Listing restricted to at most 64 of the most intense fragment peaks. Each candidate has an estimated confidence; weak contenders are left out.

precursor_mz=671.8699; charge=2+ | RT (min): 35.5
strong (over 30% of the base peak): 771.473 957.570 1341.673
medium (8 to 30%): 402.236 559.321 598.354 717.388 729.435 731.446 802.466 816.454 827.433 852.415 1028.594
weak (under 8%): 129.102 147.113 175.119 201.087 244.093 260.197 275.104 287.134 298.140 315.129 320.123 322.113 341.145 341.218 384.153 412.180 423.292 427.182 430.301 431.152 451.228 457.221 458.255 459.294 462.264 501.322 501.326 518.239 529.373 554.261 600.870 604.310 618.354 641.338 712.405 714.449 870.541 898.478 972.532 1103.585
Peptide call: AGDAASVPLVLSSR (near certain)
Formula: C57H99N17O20
Error: +0.0 ppm
Share of listed intensity explained: 31%
Bond coverage: 7 of 13
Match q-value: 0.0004
Measured neutral mass: 1341.725 Da
Residues whose order the peaks leave open: A1-D3, P8-V10, L11-S13
Peak labels: 175.119 is y1; 244.093 is b3; 287.134 is a4; 315.129 is b4; 462.264 is y4; 554.261 is b7-H2O; 771.473 is y7; 870.541 is y8; 957.570 is y9; 1028.594 is y10

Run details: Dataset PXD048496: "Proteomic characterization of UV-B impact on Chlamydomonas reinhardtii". The sample analysed here came from Chlamydomonas reinhardtii. The sample: material: cells, membrane-enriched pellet; treatment: control (UV-B blocked); time: 16 h; medium: High Salt Medium. The proteins underwent trypsin digestion. The spectra were recorded on Q Exactive HF.